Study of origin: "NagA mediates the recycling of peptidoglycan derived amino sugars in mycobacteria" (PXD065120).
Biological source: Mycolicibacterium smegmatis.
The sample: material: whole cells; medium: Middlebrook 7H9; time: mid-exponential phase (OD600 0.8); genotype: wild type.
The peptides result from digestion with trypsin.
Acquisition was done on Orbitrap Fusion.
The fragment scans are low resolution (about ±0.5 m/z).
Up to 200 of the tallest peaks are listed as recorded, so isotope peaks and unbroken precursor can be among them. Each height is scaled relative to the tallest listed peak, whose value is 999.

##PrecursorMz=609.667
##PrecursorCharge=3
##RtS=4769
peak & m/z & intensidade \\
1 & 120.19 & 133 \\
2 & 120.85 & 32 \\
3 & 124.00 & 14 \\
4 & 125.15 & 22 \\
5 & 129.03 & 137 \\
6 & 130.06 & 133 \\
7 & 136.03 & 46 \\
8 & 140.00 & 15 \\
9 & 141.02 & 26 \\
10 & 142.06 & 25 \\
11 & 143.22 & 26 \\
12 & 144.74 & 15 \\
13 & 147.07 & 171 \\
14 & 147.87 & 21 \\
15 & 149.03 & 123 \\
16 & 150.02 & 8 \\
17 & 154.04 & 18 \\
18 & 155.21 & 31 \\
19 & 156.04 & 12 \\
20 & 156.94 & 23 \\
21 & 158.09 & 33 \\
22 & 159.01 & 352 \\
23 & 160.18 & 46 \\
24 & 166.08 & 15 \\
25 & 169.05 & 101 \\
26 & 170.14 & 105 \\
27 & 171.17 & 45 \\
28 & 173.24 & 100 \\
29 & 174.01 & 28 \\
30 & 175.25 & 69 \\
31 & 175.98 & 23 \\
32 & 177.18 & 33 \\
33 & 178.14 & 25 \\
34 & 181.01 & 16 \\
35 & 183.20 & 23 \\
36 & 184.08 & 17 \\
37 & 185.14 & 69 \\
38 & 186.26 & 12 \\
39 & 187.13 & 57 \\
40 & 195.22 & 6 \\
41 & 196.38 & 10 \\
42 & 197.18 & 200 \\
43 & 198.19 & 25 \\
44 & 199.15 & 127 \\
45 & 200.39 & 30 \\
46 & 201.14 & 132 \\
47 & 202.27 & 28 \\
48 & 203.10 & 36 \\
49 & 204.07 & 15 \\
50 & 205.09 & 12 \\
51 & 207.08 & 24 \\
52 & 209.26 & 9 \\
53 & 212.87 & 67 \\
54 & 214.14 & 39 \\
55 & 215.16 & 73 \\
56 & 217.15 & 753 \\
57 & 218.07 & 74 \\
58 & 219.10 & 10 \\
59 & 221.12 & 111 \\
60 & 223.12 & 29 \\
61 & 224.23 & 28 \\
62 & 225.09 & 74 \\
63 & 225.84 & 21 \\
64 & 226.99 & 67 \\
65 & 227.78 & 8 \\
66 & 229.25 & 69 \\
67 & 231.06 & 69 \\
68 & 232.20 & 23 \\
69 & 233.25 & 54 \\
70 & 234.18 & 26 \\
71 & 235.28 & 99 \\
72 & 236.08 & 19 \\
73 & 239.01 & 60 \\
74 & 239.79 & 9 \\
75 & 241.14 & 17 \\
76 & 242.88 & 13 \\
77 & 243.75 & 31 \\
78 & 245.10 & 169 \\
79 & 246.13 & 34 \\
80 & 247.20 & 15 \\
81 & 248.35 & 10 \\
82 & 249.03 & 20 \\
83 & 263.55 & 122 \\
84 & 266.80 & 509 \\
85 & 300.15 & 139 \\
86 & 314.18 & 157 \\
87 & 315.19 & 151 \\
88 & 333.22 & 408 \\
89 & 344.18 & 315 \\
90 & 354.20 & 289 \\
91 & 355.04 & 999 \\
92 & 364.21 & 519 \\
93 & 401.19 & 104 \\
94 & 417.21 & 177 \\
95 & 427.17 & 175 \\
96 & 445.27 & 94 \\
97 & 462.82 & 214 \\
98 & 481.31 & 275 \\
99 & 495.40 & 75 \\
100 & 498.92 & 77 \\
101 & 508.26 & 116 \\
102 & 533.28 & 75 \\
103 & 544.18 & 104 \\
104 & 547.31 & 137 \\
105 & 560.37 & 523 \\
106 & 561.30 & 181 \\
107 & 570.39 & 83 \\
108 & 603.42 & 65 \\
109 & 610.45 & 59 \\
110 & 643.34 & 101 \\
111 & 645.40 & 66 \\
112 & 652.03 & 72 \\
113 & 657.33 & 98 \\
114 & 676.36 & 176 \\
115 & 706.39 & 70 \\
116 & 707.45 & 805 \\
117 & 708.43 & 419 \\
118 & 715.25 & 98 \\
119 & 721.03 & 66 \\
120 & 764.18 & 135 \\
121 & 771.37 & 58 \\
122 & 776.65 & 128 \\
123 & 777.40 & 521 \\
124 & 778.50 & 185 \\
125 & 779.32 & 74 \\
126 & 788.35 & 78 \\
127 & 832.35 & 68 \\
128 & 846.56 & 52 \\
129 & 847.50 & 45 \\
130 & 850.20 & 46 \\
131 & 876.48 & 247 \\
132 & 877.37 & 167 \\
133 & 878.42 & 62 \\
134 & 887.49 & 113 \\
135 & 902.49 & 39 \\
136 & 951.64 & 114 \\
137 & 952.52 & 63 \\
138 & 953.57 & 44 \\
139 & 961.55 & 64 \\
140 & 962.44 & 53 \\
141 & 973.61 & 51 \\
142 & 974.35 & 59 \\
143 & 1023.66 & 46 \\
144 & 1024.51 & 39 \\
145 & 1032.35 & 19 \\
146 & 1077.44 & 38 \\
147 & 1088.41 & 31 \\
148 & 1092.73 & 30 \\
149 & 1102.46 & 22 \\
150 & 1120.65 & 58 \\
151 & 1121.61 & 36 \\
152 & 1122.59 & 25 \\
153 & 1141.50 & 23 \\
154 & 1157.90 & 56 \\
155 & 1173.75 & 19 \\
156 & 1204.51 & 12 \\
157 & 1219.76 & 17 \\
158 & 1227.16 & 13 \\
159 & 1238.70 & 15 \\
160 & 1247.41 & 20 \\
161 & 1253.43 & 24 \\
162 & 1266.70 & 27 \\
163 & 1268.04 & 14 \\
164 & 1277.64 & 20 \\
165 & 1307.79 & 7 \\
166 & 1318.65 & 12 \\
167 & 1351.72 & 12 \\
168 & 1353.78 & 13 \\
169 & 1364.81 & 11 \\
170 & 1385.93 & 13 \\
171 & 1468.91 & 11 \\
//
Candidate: LLHPVM[Oxidation]PFVTETLWK, high
PTMs: oxidation on M6
Formula: C88H135N19O21S
Matched intensity: 36%
Bond coverage: 10 of 14
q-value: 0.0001
Protein's organism: Mycolicibacterium smegmatis
Observed mass: 1825.979 Da
Marked peaks:
147.07: y1 +K
333.22: y2 +W
547.31: y4 +TL
676.36: y5 +E
777.40: y6 +T
876.48: y7 +V
1023.66: y8 +F
1120.65: y9 +P
364.21: b3 +LLH
560.37: b5 +PV
707.45: b6 +M[Oxidation]
354.20: b6²⁺
951.64: b8 +PF
129.03: y1-H2O
199.15: a2
120.19: imm. F
159.01: imm. W
561.30: b5+i
708.43: b6+i
778.50: y6+i
877.37: y7+i
952.52: b8+i
1121.61: y9+i